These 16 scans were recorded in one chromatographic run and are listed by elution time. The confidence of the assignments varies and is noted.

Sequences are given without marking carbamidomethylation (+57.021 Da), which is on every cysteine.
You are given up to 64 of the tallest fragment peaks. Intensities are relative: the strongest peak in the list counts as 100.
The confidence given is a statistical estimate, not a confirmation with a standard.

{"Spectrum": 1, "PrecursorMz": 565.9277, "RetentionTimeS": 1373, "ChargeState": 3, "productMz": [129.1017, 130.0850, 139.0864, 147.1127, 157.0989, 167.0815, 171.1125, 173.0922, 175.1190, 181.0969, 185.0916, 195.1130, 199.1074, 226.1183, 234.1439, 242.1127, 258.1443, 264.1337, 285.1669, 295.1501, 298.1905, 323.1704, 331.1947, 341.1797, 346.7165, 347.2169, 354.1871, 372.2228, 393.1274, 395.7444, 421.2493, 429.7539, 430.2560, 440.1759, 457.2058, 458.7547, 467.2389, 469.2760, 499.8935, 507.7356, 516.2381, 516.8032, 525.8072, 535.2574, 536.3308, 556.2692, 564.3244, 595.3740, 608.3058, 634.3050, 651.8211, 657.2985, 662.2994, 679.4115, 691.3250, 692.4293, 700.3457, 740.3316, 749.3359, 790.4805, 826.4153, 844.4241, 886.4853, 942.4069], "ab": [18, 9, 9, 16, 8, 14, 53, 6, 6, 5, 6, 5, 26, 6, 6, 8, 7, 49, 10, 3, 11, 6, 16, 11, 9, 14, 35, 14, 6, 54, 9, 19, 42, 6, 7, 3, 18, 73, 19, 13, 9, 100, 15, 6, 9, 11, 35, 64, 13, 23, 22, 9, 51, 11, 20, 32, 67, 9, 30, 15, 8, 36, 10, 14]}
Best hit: PTPSGTNVGSSGRS(ph)PSK [possible, 60%] or PTPSGTNVGS(ph)SGRSPSK [unlikely, 15%] or PTPSGTNVGSS(ph)GRSPSK [unlikely, 10%]
Assignments, assuming the first: y(1)-H2O at 129.10, y(1)-NH3 at 130.09, y(1) at 147.11, y(3)-H2O++ at 157.10, a(2) at 171.11, b(2)-H2O at 181.10, b(2) at 199.11, y(2) at 234.14, int PSG at 242.11, y(3) at 331.19, int PSGTN at 457.21, y(15)+++ at 499.89, int PSGTNV at 556.27, y(13)-H3PO4++ at 608.31, b(14)-H3PO4++ at 634.31, y(14)-H3PO4++ at 651.82, y(13)++ at 657.30, y(15)-H3PO4++ at 700.35, y(15)-H2O++ at 740.33, y(15)++ at 749.34, y(9)-H3PO4 at 844.42, y(9) at 942.41

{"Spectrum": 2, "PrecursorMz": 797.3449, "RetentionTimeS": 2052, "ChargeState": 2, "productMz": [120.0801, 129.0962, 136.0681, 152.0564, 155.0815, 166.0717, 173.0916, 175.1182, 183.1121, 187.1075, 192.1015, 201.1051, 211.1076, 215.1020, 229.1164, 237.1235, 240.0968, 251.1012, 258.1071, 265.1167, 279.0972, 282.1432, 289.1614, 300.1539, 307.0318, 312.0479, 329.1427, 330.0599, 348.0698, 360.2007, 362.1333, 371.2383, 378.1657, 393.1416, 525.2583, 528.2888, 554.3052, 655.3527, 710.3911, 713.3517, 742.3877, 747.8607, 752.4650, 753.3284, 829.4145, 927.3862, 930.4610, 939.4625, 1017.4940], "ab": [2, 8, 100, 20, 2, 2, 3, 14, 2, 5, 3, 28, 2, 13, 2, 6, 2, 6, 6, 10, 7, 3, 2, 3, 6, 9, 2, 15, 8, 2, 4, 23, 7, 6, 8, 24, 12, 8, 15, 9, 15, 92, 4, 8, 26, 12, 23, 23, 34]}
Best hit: VDYTSTSSTGGS(ph)PVR [confident, 98%]
Assignments: y(1) at 175.12, a(2) at 187.11, b(2) at 215.10, y(3) at 371.24, b(3) at 378.17, y(6)-H3PO4 at 554.31, y(7)-H3PO4 at 655.35, y(8)-H3PO4 at 742.39, y(7) at 753.33, y(9)-H3PO4 at 829.41, y(9) at 927.39, y(10)-H3PO4 at 930.46, y(11)-H3PO4 at 1017.49

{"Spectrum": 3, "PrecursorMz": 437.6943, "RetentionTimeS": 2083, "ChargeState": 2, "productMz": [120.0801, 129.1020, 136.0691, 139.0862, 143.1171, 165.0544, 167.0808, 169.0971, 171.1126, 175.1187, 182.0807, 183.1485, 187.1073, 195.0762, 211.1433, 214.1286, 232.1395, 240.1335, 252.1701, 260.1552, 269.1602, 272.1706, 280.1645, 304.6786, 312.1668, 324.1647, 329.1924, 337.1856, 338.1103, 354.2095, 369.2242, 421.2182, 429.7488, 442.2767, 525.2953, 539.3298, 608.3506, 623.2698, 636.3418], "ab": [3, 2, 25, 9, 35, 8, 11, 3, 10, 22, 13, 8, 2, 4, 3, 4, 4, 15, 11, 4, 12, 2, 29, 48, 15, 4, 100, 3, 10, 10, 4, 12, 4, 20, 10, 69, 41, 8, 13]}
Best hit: KS(ph)YSPGR [likely, 65%] or KSYS(ph)PGR [unlikely, 20%] or KSY(ph)SPGR [unlikely, 5%]
Assignments, assuming the first: y(1) at 175.12, y(2)-H2O at 214.13, y(2) at 232.14, y(3)-NH3 at 312.17, y(3) at 329.19

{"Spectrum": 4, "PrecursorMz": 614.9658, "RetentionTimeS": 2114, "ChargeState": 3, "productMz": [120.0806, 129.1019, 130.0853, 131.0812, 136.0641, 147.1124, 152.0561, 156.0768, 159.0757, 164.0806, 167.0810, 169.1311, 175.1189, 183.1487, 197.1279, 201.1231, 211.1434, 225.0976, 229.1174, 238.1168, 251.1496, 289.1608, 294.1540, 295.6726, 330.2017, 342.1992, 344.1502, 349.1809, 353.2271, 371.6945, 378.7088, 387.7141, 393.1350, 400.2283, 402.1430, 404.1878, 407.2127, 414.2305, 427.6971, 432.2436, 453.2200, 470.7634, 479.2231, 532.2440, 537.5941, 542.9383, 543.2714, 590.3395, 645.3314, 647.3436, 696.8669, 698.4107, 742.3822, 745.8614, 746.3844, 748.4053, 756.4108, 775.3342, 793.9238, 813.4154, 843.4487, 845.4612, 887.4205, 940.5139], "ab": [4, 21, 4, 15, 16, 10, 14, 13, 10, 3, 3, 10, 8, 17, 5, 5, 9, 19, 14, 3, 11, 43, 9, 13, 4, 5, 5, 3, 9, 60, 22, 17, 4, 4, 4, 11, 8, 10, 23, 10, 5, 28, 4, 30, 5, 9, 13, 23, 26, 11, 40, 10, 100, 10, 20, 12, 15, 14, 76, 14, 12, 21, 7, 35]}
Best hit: ASPVRPAS(ph)PSAPLQDNR [probable, 95%]
Assignments: a(2) at 131.08, b(2) at 159.08, int PV-CO at 169.13, y(1) at 175.12, int PL-CO at 183.15, int PV at 197.13, int PL at 211.14, b(3)-H2O at 238.12, y(2) at 289.16, b(6)-H2O++ at 295.67, int PVR at 353.23, y(6)++ at 371.69, y(3) at 404.19, y(7)++ at 407.21, y(4) at 532.24, b(6)-H2O at 590.34, y(5) at 645.33, y(6) at 742.38, b(8)-H3PO4 at 748.41, y(15)-H3PO4++ at 793.92, y(7) at 813.42, b(9)-H3PO4 at 845.46

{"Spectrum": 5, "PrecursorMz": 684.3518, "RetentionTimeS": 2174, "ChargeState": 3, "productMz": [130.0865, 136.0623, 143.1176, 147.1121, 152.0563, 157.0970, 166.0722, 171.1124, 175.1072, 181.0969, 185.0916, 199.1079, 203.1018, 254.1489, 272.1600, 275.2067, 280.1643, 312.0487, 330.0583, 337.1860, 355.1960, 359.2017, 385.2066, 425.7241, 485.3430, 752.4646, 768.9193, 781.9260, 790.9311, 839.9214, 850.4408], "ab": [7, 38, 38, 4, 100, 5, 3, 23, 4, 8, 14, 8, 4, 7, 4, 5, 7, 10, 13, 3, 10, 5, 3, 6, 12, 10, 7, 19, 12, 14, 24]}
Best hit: AVTTPTVSSGQATPTS(ph)PIKK [likely, 80%] or AVTTPTVSSGQATPT(ph)SPIKK [unlikely, 10%]
Assignments, assuming the first: y(1)-NH3 at 130.09, a(2) at 143.12, y(1) at 147.11, b(2) at 171.11, int TT-CO at 175.11, int TP-H2O at 181.10, int TT-H2O at 185.09, int TP at 199.11, int TT at 203.10, b(3)-H2O at 254.15, b(3) at 272.16, y(2) at 275.21, b(4)-H2O at 355.20, int PTVS at 385.21, y(7)++ at 425.72, y(4) at 485.34, y(7)-H3PO4 at 752.46, y(16)-H3PO4++ at 790.93, y(16)++ at 839.92, y(7) at 850.44

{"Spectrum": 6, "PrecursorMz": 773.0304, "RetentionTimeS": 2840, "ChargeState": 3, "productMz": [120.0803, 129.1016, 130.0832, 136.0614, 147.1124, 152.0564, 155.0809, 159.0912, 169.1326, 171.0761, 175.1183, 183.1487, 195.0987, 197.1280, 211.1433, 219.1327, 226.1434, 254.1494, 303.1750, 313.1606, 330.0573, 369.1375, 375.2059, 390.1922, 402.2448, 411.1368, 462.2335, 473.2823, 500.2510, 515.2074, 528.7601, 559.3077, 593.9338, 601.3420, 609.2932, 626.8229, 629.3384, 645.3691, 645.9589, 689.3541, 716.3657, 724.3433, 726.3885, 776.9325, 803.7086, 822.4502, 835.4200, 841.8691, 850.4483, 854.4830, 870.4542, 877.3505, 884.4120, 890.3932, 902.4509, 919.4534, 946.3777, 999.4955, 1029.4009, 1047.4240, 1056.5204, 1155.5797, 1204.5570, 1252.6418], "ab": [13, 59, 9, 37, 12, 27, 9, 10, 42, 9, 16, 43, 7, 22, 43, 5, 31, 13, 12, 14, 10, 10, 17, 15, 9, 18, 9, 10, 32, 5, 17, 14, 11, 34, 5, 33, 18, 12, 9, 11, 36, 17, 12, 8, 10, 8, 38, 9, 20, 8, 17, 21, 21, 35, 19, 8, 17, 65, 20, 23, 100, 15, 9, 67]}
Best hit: SRS(ph)PPGSGASTPVGPWDQAVQR [likely, 80%] or S(ph)RSPPGSGASTPVGPWDQAVQR [unlikely, 15%]
Assignments, assuming the first: int PG at 155.08, imm(W) at 159.09, int PV-CO at 169.13, y(1) at 175.12, int PV at 197.13, int PVG at 254.15, y(2) at 303.18, b(3)-H3PO4 at 313.16, b(9)-H3PO4++ at 390.19, y(3) at 402.24, b(3) at 411.14, y(4) at 473.28, y(8)++ at 500.25, y(9)++ at 528.76, y(5) at 601.34, y(11)++ at 626.82, y(6) at 716.37, b(9) at 877.35, y(7) at 902.45, b(10)-H2O at 946.38, y(8) at 999.50, b(11)-H2O at 1047.42, y(9) at 1056.52, y(10) at 1155.58, y(11) at 1252.64

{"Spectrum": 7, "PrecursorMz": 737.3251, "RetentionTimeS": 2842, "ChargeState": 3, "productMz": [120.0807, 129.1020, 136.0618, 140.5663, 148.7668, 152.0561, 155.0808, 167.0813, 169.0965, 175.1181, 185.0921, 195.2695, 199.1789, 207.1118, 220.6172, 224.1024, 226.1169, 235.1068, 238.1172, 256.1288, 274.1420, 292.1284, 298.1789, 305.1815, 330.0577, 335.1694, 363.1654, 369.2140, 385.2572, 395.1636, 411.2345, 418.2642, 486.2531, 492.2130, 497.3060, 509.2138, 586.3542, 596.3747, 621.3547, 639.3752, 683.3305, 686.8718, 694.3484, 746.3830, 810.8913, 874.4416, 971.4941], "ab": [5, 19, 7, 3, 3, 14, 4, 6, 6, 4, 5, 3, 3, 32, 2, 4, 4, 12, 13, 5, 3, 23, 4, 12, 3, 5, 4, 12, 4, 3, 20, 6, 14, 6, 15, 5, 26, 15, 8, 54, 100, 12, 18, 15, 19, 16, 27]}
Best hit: SFGAEPSAPGGGGS(ph)PGACPALGTK [probable, 90%]
Assignments: imm(F) at 120.08, y(1)-H2O at 129.10, int PG at 155.08, int PS-H2O at 167.08, int AP at 169.10, int PS at 185.09, a(2) at 207.11, int APG at 226.12, b(2) at 235.11, int PSA-H2O at 238.12, int PSA at 256.13, b(3) at 292.13, y(3) at 305.18, a(4) at 335.17, b(4) at 363.17, y(4) at 418.26, y(10)++ at 486.25, y(6) at 586.35, y(16)-H3PO4++ at 683.33, y(7) at 746.38, y(19)-H3PO4++ at 810.89, y(9) at 874.44, y(10) at 971.49

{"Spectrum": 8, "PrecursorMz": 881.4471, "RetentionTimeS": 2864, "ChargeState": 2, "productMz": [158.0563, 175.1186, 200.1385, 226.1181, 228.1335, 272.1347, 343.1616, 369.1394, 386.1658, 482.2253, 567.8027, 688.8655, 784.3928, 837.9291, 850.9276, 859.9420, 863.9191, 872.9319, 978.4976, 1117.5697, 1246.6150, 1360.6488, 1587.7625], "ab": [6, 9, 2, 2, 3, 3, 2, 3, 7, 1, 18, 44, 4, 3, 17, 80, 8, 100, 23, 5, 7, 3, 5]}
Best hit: (carb)-NLDIERPTYTNLNR [possible, 40%] or something else [possible, 60%]
Assignments: b(1) at 158.06, y(1) at 175.12, int NL-CO at 200.14, int NL at 228.13, y(2)-NH3 at 272.13, b(3)-NH3 at 369.14, b(3) at 386.17, b(4)-NH3 at 482.23, y(9)++ at 567.80, y(11)++ at 688.87, b(6) at 784.39, prec-NH3++ at 872.93, y(8) at 978.50, y(9)-NH3 at 1117.57, b(11) at 1360.65, b(13) at 1587.76

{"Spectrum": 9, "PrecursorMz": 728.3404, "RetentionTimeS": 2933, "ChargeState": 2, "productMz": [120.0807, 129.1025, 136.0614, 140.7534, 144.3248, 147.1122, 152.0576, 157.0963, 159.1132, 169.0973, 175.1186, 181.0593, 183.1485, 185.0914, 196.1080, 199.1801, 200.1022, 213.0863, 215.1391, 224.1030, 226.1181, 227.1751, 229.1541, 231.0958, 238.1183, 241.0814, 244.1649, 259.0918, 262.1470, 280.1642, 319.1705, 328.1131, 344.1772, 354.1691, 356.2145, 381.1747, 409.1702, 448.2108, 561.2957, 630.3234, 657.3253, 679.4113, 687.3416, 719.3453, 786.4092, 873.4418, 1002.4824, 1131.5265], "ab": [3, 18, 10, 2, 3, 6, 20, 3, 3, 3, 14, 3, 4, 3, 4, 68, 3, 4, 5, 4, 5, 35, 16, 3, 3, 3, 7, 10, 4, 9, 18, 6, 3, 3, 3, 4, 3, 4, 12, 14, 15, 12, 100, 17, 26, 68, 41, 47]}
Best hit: LLEESVGS(ph)LEGSR [confident, 99%]
Assignments: int VG-CO at 129.10, int VG at 157.10, y(1) at 175.12, a(2) at 199.18, b(2) at 227.18, int EE-CO at 231.10, int EE-H2O at 241.08, int EE at 259.09, y(2) at 262.15, y(3) at 319.17, y(7)-H3PO4++ at 344.18, b(3) at 356.21, y(4) at 448.21, y(5) at 561.30, y(6)-H3PO4 at 630.32, y(7)-H3PO4 at 687.34, prec-H2O++ at 719.35, y(8)-H3PO4 at 786.41, y(9)-H3PO4 at 873.44, y(10)-H3PO4 at 1002.48, y(11)-H3PO4 at 1131.53

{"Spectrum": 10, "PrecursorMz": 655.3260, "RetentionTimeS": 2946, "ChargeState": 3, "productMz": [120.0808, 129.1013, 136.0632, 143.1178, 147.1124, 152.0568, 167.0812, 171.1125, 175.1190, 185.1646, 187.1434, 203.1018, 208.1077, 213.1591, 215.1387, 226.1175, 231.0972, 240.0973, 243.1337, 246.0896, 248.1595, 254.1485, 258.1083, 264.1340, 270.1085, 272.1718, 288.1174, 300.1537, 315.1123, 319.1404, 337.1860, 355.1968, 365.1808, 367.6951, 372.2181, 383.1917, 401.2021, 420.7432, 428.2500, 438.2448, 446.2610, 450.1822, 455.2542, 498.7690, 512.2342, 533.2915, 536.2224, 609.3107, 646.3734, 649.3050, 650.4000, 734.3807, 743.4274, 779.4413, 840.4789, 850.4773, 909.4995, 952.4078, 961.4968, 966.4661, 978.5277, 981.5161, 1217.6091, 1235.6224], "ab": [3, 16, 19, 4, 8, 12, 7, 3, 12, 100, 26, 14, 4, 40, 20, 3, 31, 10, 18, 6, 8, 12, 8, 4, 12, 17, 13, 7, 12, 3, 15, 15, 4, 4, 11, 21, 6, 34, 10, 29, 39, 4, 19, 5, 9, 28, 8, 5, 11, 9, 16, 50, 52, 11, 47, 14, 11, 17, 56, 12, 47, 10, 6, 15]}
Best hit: VLEGTIEQSS(ph)PPLSPTTK [probable, 95%]
Assignments: y(1)-H2O at 129.10, y(1) at 147.11, a(2) at 185.16, int TI-CO at 187.14, int TT at 203.10, b(2) at 213.16, int TI at 215.14, int EQ-H2O at 240.10, int LE at 243.13, y(2) at 248.16, int EQ at 258.11, int EGT-H2O at 270.11, int EGT at 288.12, int LEG at 300.15, y(7)++ at 372.22, int LEGT at 401.20, y(8)++ at 420.74, y(4)-H2O at 428.25, y(4) at 446.26, y(9)-H3PO4++ at 455.25, y(10)-H3PO4++ at 498.77, y(5) at 533.29, y(6) at 646.37, y(14)-H3PO4++ at 734.38, y(7) at 743.43, y(8) at 840.48, y(9)-H3PO4 at 909.50

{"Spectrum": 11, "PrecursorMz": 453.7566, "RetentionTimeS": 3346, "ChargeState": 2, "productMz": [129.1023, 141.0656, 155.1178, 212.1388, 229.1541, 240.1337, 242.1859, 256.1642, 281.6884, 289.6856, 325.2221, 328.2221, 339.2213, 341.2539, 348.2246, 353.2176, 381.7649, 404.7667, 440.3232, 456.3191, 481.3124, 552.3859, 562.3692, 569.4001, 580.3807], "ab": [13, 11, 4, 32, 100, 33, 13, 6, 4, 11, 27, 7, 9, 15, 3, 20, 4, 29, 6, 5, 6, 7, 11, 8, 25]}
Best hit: GT(ph)VIKVPL [confident, 99%]
Assignments: b(2)-H3PO4 at 141.07, y(2) at 229.15, b(3)-H3PO4 at 240.13, int IK at 242.19, int KVP at 325.22, y(3) at 328.22, b(7)-H3PO4++ at 339.22, int VIK at 341.25, b(4)-H3PO4 at 353.22, prec-H3PO4++ at 404.77, int VIKV at 440.32, y(4) at 456.32, b(5)-H3PO4 at 481.31, y(5)-NH3 at 552.39, y(5) at 569.40, b(6)-H3PO4 at 580.38

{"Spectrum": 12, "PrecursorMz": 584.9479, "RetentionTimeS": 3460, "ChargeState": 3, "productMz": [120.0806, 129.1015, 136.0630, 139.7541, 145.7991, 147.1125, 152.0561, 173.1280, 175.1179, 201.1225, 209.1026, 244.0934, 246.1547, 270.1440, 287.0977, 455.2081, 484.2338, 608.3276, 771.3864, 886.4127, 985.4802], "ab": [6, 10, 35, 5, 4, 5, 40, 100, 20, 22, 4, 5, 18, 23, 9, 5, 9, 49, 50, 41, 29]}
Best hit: TVS(ph)LSSLVDYPHQAR [likely, 70%] or TVSLS(ph)SLVDYPHQAR [unlikely, 15%] or TVSLSS(ph)LVDYPHQAR [unlikely, 10%]
Assignments, assuming the first: a(2) at 173.13, y(1) at 175.12, b(2) at 201.12, y(2) at 246.15, b(3)-H3PO4 at 270.14, y(8)-H2O++ at 484.23, y(5) at 608.33, y(6) at 771.39, y(7) at 886.41, y(8) at 985.48

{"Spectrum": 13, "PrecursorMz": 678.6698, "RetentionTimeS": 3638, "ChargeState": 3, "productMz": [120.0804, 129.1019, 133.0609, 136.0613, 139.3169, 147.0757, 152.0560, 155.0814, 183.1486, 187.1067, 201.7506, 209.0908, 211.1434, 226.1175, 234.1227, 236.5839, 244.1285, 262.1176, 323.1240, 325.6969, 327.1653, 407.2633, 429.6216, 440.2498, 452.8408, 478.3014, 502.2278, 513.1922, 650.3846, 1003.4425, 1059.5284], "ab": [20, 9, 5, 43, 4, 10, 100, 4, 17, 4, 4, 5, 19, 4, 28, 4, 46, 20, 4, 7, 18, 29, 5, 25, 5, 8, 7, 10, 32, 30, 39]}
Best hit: NFTKPQDGDVIAPLIT(ph)PQ [probable, 90%]
Assignments: imm(F) at 120.08, y(1) at 147.08, int PL-CO at 183.15, int PL at 211.14, y(2)-H2O at 226.12, a(2) at 234.12, y(2) at 244.13, b(2) at 262.12, y(3)-H3PO4 at 327.17, y(4)-H3PO4 at 440.25, b(9)++ at 502.23, int PQDGD at 513.19, y(6)-H3PO4 at 650.38, b(9) at 1003.44

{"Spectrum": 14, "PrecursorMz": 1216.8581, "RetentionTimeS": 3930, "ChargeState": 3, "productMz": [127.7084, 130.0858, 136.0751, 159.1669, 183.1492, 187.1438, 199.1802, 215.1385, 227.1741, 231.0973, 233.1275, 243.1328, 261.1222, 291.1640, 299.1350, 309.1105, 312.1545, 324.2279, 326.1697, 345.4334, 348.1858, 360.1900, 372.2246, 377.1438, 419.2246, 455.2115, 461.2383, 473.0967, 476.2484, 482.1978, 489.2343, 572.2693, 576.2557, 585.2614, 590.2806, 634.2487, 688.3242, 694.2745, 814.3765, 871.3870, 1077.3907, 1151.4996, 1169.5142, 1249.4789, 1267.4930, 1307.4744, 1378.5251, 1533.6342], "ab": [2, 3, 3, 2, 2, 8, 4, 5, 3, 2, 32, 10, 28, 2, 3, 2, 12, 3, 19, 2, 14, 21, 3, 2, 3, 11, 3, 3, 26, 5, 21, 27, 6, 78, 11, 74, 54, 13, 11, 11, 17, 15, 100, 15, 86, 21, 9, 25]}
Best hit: LIPLDEECSM(ox)DETPYVETLEPGGSGGS(ph)PDGAGGSK picked at isotope +1 [probable, 90%]
Assignments: y(1)-NH3 at 130.09, imm(Y) at 136.08, int TL-CO at 187.14, a(2) at 199.18, int TL at 215.14, b(2) at 227.17, int ET at 231.10, int PY-CO at 233.13, int LE at 243.13, int PY at 261.12, y(3) at 291.16, int PGGS at 299.14, b(3) at 324.23, int PLD at 326.17, y(4) at 348.19, int PYV at 360.19, y(5) at 419.22, int PLDE at 455.21, int TPYV at 461.24, y(6) at 476.25, int PYVE at 489.23, y(15)-H3PO4++ at 585.26, int PYVET at 590.28, y(15)++ at 634.25, y(8) at 688.32, y(10)-H3PO4 at 814.38, y(11)-H3PO4 at 871.39, y(15)-H3PO4 at 1169.51, y(15)-H2O at 1249.48, y(15) at 1267.49, y(16)-H2O at 1378.53

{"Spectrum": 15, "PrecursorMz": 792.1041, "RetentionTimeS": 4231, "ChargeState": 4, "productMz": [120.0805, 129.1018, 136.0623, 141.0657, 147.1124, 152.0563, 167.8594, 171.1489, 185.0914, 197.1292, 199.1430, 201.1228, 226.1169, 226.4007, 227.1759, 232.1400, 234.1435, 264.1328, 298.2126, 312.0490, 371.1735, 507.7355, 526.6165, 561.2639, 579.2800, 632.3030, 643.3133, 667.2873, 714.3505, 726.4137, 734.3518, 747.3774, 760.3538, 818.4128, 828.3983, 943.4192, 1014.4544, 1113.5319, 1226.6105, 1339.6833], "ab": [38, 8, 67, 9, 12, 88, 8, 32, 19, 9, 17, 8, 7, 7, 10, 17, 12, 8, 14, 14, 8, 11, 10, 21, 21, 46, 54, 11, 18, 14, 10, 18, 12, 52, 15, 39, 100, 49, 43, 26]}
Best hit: TT(ph)PPEAAQNGQS(ph)PMAALILVADNAGGSHASK picked at isotope +1 [likely, 70%] or T(ph)TPPEAAQNGQS(ph)PMAALILVADNAGGSHASK picked at isotope +1 [unlikely, 10%] or T(ph)T(ph)PPEAAQN(deam)GQSPMAALILVADNAGGSHASK [unlikely, 5%]
Assignments, assuming the first: y(1)-H2O at 129.10, y(1) at 147.11, b(2)-H3PO4 at 185.09, int LI at 227.18, y(2) at 234.14, int ALI at 298.21, int PMAA at 371.17, y(11)++ at 507.74, b(6)-H3PO4 at 579.28, y(7) at 643.31, y(8) at 714.35, y(9) at 828.40, y(10) at 943.42, y(11) at 1014.45, y(12) at 1113.53, y(13) at 1226.61, y(14) at 1339.68

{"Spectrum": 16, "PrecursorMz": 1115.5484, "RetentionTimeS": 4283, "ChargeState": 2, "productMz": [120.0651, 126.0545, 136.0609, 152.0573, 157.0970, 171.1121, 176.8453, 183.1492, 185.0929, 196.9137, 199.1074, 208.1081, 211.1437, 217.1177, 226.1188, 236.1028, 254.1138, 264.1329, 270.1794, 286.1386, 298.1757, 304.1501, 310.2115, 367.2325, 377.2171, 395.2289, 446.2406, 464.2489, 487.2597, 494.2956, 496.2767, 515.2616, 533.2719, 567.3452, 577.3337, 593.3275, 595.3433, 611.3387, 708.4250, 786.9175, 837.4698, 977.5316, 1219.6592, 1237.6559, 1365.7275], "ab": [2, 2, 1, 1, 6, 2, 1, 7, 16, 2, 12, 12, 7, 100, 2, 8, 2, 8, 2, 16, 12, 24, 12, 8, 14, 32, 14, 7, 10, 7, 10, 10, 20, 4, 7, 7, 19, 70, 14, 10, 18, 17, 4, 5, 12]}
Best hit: TPSPLVLEGTIEQSS(ph)PPLSPT [probable, 85%] or TPSPLVLEGTIEQS(ph)SPPLSPT [unlikely, 10%]
Assignments, assuming the first: y(1) at 120.07, int PS-CO at 157.10, a(2) at 171.11, int PL-CO at 183.15, int PS at 185.09, b(2) at 199.11, int PL at 211.14, y(2) at 217.12, b(3) at 286.14, int SPL at 298.18, y(3) at 304.15, int PLV at 310.21, int PSPL at 395.23, int PSPLV at 494.30, b(5) at 496.28, a(6) at 567.35, b(6)-H2O at 577.33, y(6)-H2O at 593.33, b(6) at 595.34, y(6) at 611.34, b(7) at 708.43, b(8) at 837.47, b(10)-H2O at 977.53, b(12)-H2O at 1219.66, b(12) at 1237.66, b(13) at 1365.73

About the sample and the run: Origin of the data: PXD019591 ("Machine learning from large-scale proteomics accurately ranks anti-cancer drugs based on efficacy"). Source organism: Homo sapiens. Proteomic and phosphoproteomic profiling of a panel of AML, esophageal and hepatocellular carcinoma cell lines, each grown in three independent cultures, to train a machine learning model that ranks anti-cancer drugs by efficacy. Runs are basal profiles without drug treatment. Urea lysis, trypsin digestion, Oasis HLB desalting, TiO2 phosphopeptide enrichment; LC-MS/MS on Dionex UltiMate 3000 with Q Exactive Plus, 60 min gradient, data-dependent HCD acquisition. The sample: material: cancer cell line. The proteins were cleaved with trypsin. Tandem mass spectra were obtained on Q Exactive Plus.